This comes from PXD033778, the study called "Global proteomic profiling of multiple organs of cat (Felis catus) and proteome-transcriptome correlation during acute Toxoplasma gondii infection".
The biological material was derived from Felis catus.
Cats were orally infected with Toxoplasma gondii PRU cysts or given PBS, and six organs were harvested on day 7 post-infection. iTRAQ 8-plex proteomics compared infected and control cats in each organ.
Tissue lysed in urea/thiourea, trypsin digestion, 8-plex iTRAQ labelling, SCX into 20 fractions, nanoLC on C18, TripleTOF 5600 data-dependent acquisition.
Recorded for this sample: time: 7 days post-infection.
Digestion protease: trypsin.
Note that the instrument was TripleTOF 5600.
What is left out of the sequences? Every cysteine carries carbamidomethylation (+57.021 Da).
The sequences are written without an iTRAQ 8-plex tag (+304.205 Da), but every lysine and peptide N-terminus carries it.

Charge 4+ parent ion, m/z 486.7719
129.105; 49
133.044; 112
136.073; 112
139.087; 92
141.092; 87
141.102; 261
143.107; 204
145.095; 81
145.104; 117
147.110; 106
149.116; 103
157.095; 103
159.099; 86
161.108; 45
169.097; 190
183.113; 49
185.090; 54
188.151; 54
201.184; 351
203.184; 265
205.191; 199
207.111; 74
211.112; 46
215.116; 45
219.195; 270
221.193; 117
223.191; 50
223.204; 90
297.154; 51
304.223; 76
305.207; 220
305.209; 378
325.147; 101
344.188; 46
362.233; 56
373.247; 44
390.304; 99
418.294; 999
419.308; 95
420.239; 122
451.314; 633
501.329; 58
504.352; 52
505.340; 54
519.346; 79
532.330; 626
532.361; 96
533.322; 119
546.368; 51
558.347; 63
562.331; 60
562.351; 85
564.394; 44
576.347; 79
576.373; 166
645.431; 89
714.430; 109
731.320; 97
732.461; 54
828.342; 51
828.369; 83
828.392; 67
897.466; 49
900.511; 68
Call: LNISFPATGCQK
Match probability: 0.99
Close rivals: nothing close
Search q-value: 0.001 | Protein match: Small ribosomal subunit protein eS6 (RPS6, A0ABI7YLR6) | Order taken from the database: F5-A7, T8-Q11
Assigned peaks:
m/z 451.314: y1
m/z 897.466: y5
m/z 418.294: b1
m/z 532.330: b2
m/z 645.431: b3
m/z 732.461: b4
m/z 562.351: y2-NH3
m/z 714.430: b4-H2O
m/z 390.304: a1
m/z 504.352: a2
m/z 133.044: imm(C(cam))
m/z 305.209: tag ion